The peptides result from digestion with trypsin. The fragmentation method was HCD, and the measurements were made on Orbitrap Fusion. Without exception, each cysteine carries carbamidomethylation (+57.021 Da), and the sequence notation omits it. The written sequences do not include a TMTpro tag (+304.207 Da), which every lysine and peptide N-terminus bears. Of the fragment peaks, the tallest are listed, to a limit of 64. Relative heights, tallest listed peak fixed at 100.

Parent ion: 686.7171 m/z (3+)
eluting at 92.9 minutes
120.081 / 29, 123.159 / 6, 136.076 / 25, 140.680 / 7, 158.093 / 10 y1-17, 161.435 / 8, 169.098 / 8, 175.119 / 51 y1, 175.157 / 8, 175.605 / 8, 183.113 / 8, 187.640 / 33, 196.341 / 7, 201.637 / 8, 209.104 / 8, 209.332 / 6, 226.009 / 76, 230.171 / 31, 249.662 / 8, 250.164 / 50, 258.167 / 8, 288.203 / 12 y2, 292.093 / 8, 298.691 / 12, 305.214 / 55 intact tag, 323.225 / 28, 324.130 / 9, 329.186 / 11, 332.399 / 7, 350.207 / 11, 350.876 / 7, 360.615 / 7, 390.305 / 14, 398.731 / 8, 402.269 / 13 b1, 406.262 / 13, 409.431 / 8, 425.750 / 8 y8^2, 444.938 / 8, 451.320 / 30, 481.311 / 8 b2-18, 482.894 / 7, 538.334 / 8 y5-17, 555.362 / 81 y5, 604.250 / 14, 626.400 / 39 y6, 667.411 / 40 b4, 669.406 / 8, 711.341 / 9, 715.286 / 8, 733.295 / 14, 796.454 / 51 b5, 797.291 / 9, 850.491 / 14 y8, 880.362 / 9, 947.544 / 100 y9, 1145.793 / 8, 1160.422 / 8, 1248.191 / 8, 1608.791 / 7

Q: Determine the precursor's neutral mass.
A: From (m/z − 1.00728) × 3 we get 2057.129 Da.

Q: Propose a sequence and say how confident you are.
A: PPPAEVTDPSHAPAVLR [very strong]

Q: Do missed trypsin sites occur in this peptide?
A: The peptide contains none.

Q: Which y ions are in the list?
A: y1, y2, y5, y6, y8 and y9.